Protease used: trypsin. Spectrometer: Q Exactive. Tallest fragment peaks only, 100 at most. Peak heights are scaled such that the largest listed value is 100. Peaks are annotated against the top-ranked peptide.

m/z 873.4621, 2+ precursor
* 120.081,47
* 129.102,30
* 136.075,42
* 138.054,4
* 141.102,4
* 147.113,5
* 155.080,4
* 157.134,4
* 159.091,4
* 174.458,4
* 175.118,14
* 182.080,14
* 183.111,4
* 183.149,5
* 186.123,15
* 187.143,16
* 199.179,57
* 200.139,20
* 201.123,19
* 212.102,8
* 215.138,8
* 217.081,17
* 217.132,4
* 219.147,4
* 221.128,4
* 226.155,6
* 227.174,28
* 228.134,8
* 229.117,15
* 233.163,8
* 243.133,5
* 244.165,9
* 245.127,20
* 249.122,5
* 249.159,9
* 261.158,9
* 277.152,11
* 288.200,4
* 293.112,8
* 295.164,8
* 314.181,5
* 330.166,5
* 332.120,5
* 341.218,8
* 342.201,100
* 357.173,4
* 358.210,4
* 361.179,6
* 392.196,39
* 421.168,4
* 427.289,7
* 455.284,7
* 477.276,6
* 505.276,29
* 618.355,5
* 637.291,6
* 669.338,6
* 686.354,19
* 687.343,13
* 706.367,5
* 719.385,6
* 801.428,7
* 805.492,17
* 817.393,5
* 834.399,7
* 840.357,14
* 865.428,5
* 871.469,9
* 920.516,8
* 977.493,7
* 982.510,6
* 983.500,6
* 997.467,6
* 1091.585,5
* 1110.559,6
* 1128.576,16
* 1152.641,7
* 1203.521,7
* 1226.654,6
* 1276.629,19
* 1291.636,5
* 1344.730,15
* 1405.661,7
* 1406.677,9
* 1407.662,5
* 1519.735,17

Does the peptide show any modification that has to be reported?
No, there is none to report.

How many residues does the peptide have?
14 residues in total.

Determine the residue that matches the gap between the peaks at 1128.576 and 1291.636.
The gap comes to 163.060. The residue that fits is tyrosine (Y), residue mass 163.063.

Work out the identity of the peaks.
120.08 imm(F)
136.08 imm(Y)
182.08 y1
199.18 a2
227.17 b2
277.15 y2-H2O
295.16 y2
314.18 int(QGK)
342.20 b3
392.20 int(PFF)
421.17 int(YEQ)
427.29 a4
455.28 b4
505.28 int(PFFL)
618.36 b5
686.35 y5
871.47 y7
982.51 y8-NH3
1110.56 y9-H2O
1128.58 y9
1291.64 y10
1519.74 y12

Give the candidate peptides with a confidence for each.
ILDLYEQGKPFFLY, probability 0.99